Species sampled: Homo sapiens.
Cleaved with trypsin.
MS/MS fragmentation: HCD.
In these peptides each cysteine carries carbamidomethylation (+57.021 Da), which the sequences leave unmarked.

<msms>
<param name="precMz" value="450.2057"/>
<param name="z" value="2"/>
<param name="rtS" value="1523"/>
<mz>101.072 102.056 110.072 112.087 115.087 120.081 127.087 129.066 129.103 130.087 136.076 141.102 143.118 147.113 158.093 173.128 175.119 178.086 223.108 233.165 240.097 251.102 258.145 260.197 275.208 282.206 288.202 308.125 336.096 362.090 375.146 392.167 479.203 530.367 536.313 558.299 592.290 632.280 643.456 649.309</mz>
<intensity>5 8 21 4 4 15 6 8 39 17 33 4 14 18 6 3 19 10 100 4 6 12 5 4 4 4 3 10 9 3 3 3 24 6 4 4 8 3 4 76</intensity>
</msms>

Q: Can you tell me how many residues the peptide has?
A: 8 residues.

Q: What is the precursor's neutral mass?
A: Neutral mass = 2 × (m/z − 1.00728) = 898.397 Da.

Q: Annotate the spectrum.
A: 112.087 immonium R-NH3, 136.076 immonium Y, 158.093 y1-NH3, 175.119 y1, 223.108 a2, 251.102 b2, 258.145 int GLS, 308.125 b3, 375.146 y3-NH3, 479.203 y4, 592.290 y5, 632.280 y6-NH3, 649.309 y6

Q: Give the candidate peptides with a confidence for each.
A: SYGLSCGR
P(correct): 99%

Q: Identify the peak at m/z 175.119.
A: The peak at m/z 175.119 is the ion y1, which here means the last residue (R), charge 1+.

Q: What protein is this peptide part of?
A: RNA polymerase II elongation factor ELL (ELL, P55199), residues 9 to 16.